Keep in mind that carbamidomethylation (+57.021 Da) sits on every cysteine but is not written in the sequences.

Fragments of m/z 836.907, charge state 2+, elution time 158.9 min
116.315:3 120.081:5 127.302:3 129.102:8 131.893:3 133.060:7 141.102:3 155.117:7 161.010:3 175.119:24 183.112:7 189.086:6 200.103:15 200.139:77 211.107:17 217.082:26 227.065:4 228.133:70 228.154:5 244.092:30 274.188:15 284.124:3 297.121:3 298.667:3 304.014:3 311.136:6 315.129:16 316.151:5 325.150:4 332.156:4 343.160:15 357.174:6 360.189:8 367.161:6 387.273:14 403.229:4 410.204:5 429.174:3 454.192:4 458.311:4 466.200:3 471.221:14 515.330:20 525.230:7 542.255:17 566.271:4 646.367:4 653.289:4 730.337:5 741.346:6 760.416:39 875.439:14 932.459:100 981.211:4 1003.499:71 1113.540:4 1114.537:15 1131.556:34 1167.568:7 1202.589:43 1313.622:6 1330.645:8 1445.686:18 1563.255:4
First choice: NLDQAQAGDNMGALVR
Confidence: very strong
Close rivals: -
PTMs: none
Chemical formula: C67H113N23O25S
Monoisotopic mass: 1671.7999 Da
Explained intensity: 81%
Bond coverage: 14 of 15
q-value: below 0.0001
Protein match: Elongation factor Tu (TRIADDRAFT_63365, B3S4D9)
Residues the ladder does not order: N1-L2
Marked peaks:
y9	932.46
a2	200.14
y10	1003.50
b2	228.13
y12	1202.59
y7	760.42
y11	1131.56
DQ internal	244.09
y1	175.12
y5	515.33
y14	1445.69
b2-NH3	211.11
b5	542.26
DQA internal	315.13
b3	343.16
y11-NH3	1114.54
QA internal	200.10
y2	274.19
y8	875.44
b4	471.22
y3	387.27
y13	1330.65
b5-NH3	525.23
b7	741.35
LDQ internal	357.17
y13-NH3	1313.62
b3-H2O	325.15
y6	646.37
b4-NH3	454.19
y4	458.31
b6-NH3	653.29
y11-H2O	1113.54

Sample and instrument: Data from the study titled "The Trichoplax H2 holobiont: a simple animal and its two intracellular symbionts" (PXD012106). Sample origin: Trichoplax sp. H2. Conditions of this sample: material: whole animals. Peptides were generated by digestion with trypsin. Spectra were recorded on Q Exactive using HCD fragmentation.